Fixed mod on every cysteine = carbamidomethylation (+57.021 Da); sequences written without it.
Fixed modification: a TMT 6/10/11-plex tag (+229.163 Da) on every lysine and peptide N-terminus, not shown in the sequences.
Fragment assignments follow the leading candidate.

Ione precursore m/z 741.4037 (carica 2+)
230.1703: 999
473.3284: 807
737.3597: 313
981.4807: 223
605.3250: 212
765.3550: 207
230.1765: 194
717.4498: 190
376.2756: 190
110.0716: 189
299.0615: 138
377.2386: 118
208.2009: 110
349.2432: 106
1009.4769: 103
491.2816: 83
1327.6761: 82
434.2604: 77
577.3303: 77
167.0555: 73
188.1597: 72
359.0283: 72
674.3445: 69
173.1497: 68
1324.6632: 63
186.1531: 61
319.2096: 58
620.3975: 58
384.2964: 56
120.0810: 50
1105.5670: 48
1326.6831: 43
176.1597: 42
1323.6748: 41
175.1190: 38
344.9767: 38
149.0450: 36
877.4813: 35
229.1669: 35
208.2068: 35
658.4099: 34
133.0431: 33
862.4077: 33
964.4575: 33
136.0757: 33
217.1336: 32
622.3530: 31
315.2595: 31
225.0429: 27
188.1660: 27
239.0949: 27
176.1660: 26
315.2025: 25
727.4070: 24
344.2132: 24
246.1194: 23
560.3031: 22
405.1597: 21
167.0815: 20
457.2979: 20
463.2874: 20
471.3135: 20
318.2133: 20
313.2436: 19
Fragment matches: 230.17 intact tag, 473.33 y2, 737.36 a5, 981.48 a7, 605.33 b4, 765.36 b5, 717.45 y4, 376.28 y1, 377.24 b1, 349.24 a1, 1009.48 b7, 491.28 b3, 434.26 b2, 577.33 a4, 620.40 y3, 120.08 F immonium, 1105.57 y8, 877.48 y5, 133.04 C(cam) immonium, 862.41 b6, 405.16 internal CPF, 463.29 a3
Interpretation: FGGNCPFPK
Match probability: 0.99
Also possible: n/a
Modified residues: only the fixed ones | Formula: C63[13C]8H106N14[15N]2O16S | Calculated monoisotopic mass: 1480.7903 Da | Error: +1.8 ppm | Intensity explained: 65% | Bonds covered: 8 of 8 | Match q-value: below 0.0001 | From protein: Uncharacterized protein KIAA1671 (KIAA1671, Q9BY89) | Location: 813-821 | Neutral mass: 1480.793 Da

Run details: Organism of origin: Homo sapiens. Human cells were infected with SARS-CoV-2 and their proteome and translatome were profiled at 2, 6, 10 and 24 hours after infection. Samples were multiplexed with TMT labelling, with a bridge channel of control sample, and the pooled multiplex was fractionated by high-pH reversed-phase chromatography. Sample conditions: run type: fraction series; material: cells; fraction: 7. The protease here was trypsin. Acquisition details: instrument Q Exactive HF, fragmentation HCD.